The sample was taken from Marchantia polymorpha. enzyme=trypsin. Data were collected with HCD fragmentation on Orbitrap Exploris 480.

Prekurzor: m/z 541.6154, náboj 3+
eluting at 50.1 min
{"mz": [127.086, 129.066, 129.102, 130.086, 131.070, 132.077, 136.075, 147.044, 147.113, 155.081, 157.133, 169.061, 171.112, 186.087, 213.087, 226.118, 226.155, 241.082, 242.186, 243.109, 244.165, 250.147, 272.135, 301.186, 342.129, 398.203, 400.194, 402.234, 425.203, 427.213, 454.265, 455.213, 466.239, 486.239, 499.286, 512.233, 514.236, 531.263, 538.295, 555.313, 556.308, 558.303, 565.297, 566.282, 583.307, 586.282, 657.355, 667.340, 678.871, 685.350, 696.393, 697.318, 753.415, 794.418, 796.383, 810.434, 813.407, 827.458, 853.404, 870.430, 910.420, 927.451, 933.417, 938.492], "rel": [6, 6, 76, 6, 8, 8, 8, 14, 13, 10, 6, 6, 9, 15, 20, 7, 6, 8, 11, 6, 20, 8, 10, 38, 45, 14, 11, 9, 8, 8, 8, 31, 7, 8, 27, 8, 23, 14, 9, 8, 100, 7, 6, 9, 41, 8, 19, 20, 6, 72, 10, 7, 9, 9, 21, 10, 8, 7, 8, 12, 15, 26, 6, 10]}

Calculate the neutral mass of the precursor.
Mass (neutral) 1621.824 Da, computed as (m/z − 1.00728) × 3.

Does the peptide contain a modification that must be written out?
The answer is no.

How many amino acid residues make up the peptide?
16 residues in total.

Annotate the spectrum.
{"127.086": "int(GP-CO)", "129.102": "y1-H2O", "130.086": "y1-NH3", "147.113": "y1", "155.081": "int(GP)", "171.112": "int(LG)", "186.087": "int(GQ)", "213.087": "int(PD)", "226.155": "y2-H2O", "242.186": "b2", "243.109": "int(GGQ)", "244.165": "y2", "250.147": "y5++", "301.186": "y3", "342.129": "int(PDE)", "398.203": "y8-H2O++", "402.234": "y4", "454.265": "b4", "455.213": "int(LPDE)", "499.286": "y5", "512.233": "int(PDELG)", "538.295": "y6-H2O", "555.313": "a5", "556.308": "y6", "565.297": "b5-H2O", "566.282": "b5-NH3", "583.307": "b5", "667.340": "y7-H2O", "685.350": "y7", "696.393": "b6", "753.415": "b7", "796.383": "y8-NH3", "810.434": "b8", "813.407": "y8", "853.404": "y9-NH3", "870.430": "y9", "910.420": "y10-NH3", "927.451": "y10", "938.492": "b9"}

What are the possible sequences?
KLPDELGGQEGPTGPK [99%]

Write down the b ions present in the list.
b2, b4, b5, b6, b7, b8 and b9.

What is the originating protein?
Vacuolar protein sorting-associated protein 62 (AXG93_1104s1160, A0A176WL82), residues 667 to 682; number of other genes with the same peptide: 1.

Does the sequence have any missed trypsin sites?
The missed-cleavage count is 1, with no cut after K1.